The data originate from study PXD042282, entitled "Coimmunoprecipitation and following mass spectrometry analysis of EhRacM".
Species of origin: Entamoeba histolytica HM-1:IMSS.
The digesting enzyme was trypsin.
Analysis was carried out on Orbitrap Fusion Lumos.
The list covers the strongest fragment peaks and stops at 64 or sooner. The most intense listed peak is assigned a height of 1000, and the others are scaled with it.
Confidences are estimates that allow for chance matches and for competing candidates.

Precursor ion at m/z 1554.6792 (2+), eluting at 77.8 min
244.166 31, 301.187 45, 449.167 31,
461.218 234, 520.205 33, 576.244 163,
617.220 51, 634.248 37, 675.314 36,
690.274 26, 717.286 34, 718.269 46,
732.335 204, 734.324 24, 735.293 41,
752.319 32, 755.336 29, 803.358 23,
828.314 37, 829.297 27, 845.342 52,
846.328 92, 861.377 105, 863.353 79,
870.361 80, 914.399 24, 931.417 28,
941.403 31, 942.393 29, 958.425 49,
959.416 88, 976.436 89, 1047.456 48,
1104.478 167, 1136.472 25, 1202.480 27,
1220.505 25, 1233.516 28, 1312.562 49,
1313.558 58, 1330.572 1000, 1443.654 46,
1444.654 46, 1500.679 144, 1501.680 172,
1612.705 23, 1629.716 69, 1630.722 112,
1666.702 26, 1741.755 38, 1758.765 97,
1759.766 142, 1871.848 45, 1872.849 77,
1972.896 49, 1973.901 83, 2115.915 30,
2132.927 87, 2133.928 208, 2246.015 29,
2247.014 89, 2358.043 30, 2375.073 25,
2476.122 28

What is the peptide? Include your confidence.
FGEDANTQIC[+57.0215]TLEEGIPEGWEGVDC[+57.0215]GPK
Match confidence: secure, 99%

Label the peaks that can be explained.
1330.572 y12 | 461.218 y4 | 2133.928 y19 M+1 | 732.335 y7 | 1501.680 y14 M+1 | 1104.478 y10 | 576.244 y5 | 1500.679 y14 | 1759.766 y16 M+1 | 1630.722 y15 M+1 | 861.377 y8 | 1758.765 y16 | 846.328 b8-NH3 | 976.436 b9 | 959.416 b9-NH3 | 2132.927 y19 | 1973.901 y18 M+1 | 863.353 b8 | 1872.849 y17 M+1 | 1629.716 y15 | 1313.558 y12-NH3 | 845.342 b8-H2O | 617.220 b6-NH3 | 1312.562 y12-H2O | 958.425 b9-H2O | 1972.896 y18 | 1047.456 y9 | 1444.654 y13 M+1 | 1443.654 y13 | 718.269 b7-NH3 | 1871.848 y17 | 301.187 y3 | 735.293 b7 | 634.248 b6 | 675.314 y6 | 717.286 b7-H2O | 520.205 b5 | 449.167 b4 | 244.166 y2 | 2115.915 y19-NH3 | 2246.015 y20 | 1233.516 y11 | 1136.472 b10 | 1612.705 y15-NH3

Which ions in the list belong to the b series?
b4, b5, b6, b7, b8, b9 and b10.